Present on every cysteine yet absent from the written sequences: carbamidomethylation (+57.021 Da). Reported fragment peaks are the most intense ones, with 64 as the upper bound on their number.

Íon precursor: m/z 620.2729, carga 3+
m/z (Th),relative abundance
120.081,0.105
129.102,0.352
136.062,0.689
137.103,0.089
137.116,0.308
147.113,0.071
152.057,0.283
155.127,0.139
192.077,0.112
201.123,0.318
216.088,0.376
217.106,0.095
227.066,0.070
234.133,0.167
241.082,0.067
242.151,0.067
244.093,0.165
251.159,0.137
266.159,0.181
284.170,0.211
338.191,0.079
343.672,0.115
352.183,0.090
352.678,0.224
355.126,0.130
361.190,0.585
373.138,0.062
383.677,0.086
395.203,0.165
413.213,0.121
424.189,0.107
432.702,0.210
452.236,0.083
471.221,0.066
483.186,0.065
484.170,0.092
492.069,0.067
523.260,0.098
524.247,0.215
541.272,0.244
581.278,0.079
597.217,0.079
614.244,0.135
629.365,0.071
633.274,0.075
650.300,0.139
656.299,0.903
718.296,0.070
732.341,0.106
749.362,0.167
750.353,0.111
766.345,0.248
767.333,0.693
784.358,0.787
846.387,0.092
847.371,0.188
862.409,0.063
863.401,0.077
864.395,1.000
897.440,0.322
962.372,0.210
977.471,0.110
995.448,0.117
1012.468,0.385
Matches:
#1 NK[Label:13C(6)15N(2)]SNES[Phospho]VDIQDQEEK[Label:13C(6)15N(2)] (99%)
Chemical formula: C58[13C]12H116N17[15N]4O35P | Monoisotopic mass: 1857.7964 Da | Precursor error: +0.2 ppm | Backbone bonds with an ion: 12 of 14 | Protein match: Telomere-associated protein RIF1 (RIF1, Q5UIP0) | Residues: 1574-1588 | Neutral mass: 1857.797 Da | Order not fixed by the main ion series: N1-K2, S6-V7
Assigned peaks: 155.127 [y1]; 284.170 [y2]; 413.213 [y3]; 541.272 [y4]; 656.299 [y5]; 784.358 [y6]; 897.440 [y7]; 1012.468 [y8]; 251.159 [b2]; 338.191 [b3]; 452.236 [b4]; 581.278 [b5]; 962.372 [b8]; 137.116 [y1-H2O]; 266.159 [y2-H2O]; 395.203 [y3-H2O]; 523.260 [y4-H2O]; 524.247 [y4-NH3]; 766.345 [y6-H2O]; 767.333 [y6-NH3]; 383.677 [y6-H2O++]; 995.448 [y8-NH3]; 234.133 [b2-NH3]; 650.300 [b6-H3PO4]; 749.362 [b7-H3PO4]; 864.395 [b8-H3PO4]; 432.702 [b8-H3PO4++]; 977.471 [b9-H3PO4]; 242.151 [internal IQ]; 244.093 [internal NE]; 355.126 [internal DQE-H2O]; 373.138 [internal DQE]; 750.353 [b7-H3PO4 13C]

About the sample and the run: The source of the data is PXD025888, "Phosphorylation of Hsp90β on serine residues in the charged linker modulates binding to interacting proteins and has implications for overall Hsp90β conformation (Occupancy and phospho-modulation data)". Source organism: Homo sapiens. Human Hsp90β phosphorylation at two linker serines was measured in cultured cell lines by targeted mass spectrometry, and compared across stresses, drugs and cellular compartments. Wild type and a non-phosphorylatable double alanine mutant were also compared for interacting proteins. Note that the instrument was Orbitrap Fusion.